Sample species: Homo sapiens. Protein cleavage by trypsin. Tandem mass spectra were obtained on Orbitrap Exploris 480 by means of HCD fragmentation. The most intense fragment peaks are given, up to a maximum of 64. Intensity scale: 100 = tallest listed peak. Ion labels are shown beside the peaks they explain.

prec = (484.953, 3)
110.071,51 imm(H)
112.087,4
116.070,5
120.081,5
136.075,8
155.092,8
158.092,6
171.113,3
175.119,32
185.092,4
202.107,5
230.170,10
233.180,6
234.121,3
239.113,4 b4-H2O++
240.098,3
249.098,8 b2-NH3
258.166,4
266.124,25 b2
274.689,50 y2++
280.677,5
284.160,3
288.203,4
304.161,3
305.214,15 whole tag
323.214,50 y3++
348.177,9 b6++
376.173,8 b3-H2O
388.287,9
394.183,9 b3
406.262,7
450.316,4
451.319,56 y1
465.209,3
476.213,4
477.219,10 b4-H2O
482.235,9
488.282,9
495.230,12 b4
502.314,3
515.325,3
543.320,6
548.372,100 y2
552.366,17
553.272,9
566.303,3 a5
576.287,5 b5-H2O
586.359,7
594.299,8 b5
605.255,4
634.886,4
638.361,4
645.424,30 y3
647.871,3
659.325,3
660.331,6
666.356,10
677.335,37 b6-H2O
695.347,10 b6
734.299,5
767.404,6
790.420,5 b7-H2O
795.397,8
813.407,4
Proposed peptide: HQQTVTIPPK[TMTpro]
ID confidence: confident
Elemental formula: C59[13C]7H110N16[15N]2O18 | Calculated mass: 1451.8421 Da | Explained intensity: 65% | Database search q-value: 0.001 | Species: Homo sapiens | Observed mass: 1451.837 Da | Stretches of unproven order: H1-Q2